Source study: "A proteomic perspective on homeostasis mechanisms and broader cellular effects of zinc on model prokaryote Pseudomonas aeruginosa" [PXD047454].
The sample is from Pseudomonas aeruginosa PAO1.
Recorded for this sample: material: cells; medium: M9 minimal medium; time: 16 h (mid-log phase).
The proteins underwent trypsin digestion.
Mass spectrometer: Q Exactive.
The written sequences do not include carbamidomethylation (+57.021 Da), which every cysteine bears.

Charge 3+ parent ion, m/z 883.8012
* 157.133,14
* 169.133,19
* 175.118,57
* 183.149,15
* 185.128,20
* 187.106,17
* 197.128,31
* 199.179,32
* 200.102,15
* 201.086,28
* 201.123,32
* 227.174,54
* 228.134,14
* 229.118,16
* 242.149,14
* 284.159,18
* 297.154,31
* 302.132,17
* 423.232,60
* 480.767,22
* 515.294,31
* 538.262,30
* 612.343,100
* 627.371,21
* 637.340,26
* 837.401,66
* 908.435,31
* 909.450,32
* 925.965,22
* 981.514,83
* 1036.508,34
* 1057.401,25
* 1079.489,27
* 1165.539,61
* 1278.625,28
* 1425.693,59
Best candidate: LLAETVPAQTTVFLEQAEAVDFTR [0.50] or LVAETLPAQTTVFLEQAEAVDFTR [0.40]
The fragments do not clearly separate these candidates.
Precursor neutral mass: 2648.382 Da
Fragment ions for the leading candidate: 157.133: int. LA-28; 169.133: int. VP-28; 175.118: y1; 185.128: int. LA; 197.128: int. VP; 199.179: a2; 200.102: int. AQ; 201.086: int. AE; 201.123: int. TV; 227.174: b2; 297.154: int. PAQ; 302.132: int. AET; 423.232: y3; 538.262: y4; 627.371: b6; 637.340: y5; 837.401: y7; 908.435: y8; 1036.508: y9; 1165.539: y10; 1278.625: y11; 1425.693: y12